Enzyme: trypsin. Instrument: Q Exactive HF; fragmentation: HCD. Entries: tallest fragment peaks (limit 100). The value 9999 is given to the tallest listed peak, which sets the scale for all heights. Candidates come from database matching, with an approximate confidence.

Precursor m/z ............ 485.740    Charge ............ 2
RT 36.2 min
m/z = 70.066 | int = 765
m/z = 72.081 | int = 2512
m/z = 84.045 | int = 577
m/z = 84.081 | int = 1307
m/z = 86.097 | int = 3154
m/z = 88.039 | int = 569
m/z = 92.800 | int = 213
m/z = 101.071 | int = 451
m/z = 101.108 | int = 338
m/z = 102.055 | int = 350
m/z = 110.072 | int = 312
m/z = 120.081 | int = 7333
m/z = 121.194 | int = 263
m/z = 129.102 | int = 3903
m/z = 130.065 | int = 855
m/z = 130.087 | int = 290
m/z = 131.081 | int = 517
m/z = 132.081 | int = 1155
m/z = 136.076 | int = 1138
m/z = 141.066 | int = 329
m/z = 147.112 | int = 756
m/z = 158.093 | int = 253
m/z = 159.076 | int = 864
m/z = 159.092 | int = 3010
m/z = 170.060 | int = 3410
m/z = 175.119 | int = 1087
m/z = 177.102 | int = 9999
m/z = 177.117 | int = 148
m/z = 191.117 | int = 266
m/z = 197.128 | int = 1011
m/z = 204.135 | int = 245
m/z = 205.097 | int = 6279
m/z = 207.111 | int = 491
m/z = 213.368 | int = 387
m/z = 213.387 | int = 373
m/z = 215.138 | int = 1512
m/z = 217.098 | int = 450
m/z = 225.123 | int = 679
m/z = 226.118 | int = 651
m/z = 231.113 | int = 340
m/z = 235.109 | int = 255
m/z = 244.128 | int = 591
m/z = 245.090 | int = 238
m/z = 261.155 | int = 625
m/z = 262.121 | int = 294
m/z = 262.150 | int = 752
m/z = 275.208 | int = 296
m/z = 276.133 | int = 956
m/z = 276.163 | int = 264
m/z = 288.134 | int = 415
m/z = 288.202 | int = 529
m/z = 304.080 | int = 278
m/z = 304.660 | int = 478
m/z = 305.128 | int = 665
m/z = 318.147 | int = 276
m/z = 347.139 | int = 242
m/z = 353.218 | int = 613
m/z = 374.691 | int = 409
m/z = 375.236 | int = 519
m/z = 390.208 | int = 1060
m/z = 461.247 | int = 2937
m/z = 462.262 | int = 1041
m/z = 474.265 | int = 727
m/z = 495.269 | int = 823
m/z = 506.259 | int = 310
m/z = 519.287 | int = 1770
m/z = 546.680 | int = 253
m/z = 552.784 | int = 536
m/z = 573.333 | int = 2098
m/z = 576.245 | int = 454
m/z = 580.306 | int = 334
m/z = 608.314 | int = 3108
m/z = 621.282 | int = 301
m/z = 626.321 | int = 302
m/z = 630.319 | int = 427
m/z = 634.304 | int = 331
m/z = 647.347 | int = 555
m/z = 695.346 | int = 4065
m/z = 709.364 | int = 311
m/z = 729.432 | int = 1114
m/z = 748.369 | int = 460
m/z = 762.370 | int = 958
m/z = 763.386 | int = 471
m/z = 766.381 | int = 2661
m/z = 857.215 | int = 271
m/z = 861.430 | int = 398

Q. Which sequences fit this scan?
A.
- GFASFANTR [0.99]

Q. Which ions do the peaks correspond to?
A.
mz,ion
120.081,immonium F
131.081,internal AS-CO
141.066,internal AS-H2O
158.093,y1-NH3
159.076,internal AS
175.119,y1
177.102,a2
205.097,b2
207.111,internal SF-CO
217.098,internal SF-H2O
235.109,internal SF
276.133,b3
276.163,y2
304.660,y5(2+)
374.691,y7-H2O(2+)
390.208,y3
461.247,y4
608.314,y5
695.346,y6
748.369,y7-H2O
766.381,y7
Apparently also in the isolation window: WYDKVDQGSLSR, 3+, precursor 485.24. Ions: y2 262.150, y3 375.236, y5 519.287, y6 647.347, y7 762.370